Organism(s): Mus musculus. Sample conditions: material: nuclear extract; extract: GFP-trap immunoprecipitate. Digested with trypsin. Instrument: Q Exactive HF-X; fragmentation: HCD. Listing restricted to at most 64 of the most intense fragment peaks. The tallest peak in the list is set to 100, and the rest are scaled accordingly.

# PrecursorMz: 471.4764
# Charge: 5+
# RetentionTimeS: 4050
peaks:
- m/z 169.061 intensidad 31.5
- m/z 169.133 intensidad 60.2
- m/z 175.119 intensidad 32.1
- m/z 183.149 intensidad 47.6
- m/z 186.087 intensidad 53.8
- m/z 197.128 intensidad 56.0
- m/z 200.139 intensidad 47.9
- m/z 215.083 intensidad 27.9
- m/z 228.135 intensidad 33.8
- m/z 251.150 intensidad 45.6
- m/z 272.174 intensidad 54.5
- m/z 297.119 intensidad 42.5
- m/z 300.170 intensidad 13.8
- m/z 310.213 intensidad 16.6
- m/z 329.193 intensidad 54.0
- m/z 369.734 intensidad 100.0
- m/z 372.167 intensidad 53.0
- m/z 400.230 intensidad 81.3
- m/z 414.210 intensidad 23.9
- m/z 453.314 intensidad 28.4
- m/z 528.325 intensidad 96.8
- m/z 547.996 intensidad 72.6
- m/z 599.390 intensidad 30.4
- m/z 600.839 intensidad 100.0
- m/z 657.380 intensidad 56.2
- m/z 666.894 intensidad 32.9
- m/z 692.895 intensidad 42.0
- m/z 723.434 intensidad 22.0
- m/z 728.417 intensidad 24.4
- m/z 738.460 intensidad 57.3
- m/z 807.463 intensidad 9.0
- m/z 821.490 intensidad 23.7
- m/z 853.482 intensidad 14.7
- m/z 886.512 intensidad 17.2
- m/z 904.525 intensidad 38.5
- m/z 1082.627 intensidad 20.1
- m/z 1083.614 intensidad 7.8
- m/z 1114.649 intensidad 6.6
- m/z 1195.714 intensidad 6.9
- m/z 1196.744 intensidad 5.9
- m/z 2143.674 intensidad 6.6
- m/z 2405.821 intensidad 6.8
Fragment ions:
175.119,y1
329.193,y3
400.230,y4
528.325,y5
738.460,y7
369.734,y7++
853.482,y8
1082.627,y10
1195.714,y11
666.894,y12++
723.434,y13++
821.490,y15++
547.996,y15+++
186.087,b2
372.167,b3
169.061,b2-NH3
169.133,int PV-CO
197.128,int PV
200.139,int KA
228.135,int IN
251.150,int LH
272.174,int WI-CO
300.170,int WI
310.213,int LPV
414.210,int WIN
Hits: {"GQWINLPVLHLTKDPLKAPGR": "99%"}
Elemental formula: C109H177N31O27
Calculated monoisotopic mass: 2352.3430 Da
Bonds covered: 13 of 20
Source protein: Aladin (Aaas, P58742)
Protein positions: 40-60
Precursor neutral mass: 2352.346 Da
Order taken from the database: G1-Q2, I4-L6, P7-V8, T12-K13, P15-L16, P19-G20